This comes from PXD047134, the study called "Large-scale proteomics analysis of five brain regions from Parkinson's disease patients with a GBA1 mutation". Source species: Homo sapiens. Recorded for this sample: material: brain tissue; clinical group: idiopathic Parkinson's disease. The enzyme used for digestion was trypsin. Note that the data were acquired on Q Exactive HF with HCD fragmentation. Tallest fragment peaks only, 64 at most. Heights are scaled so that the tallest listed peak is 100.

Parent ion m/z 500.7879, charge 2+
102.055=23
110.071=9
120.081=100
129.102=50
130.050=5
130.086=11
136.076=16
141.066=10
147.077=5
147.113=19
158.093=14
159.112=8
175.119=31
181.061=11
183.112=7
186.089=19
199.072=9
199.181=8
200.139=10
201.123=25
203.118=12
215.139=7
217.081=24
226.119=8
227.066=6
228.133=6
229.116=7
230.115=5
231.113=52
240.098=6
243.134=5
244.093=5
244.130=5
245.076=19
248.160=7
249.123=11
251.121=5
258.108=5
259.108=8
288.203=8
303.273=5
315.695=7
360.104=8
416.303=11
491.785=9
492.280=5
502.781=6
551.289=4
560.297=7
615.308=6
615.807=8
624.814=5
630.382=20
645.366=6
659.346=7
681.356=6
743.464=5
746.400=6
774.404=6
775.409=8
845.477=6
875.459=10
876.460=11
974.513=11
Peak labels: 147.113 = y1 +K | 248.160 = y2 +T | 630.382 = y6 | 315.695 = y6++ | 743.464 = y7 +L | 258.108 = b2 +QE | 129.102 = y1-H2O | 130.086 = y1-NH3 | 240.098 = b2-H2O | 230.115 = a2 | 491.785 = parent-H2O++ | 102.055 = Imm-E
Rank 1: QELPTALTK, 60%